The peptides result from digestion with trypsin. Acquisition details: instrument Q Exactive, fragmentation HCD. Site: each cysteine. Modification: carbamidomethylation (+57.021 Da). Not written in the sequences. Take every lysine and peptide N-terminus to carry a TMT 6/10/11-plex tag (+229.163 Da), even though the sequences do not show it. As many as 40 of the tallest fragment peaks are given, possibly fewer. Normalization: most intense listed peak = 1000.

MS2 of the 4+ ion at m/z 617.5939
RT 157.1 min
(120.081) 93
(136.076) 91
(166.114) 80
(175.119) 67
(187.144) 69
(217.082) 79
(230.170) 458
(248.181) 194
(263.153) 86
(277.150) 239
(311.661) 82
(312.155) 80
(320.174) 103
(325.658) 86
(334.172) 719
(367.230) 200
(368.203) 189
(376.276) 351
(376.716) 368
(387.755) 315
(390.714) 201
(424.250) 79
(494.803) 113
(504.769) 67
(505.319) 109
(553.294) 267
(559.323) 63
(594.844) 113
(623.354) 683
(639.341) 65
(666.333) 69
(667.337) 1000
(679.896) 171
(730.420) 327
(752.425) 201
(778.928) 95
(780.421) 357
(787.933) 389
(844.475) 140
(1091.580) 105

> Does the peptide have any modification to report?
No, none to report.

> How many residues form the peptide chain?
18 residues.

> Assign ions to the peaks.
376.276,y_1+
505.319,y_2+
387.755,y_4++
494.803,y_6++
559.323,y_7++
594.844,y_8++
623.354,y_9++
679.896,y_10++
730.420,y_11++
787.933,y_12++
844.475,y_13++
367.230,b_1+
424.250,b_2+
553.294,b_3+
277.150,b_3++
667.337,b_4+
334.172,b_4++
780.421,b_5+
390.714,b_5++
504.769,b_7++
778.928,y_12-H2O++
325.658,b_4-NH3++
639.341,a_4+
752.425,a_5+
217.082,DT internal
230.170,cleaved tag

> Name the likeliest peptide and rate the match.
HGENIIDTLGAEVDRLEK 99%

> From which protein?
Proton-coupled zinc antiporter SLC30A9, mitochondrial (SLC30A9, Q6PML9), residues 534 to 551.

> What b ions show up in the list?
b1, b2, b3, b4, b5 and b7.

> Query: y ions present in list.
y1, y2, y4, y6, y7, y8, y9, y10, y11, y12 and y13.

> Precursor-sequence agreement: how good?
Calculation gives m/z 617.5944, hence an error of -0.8 ppm.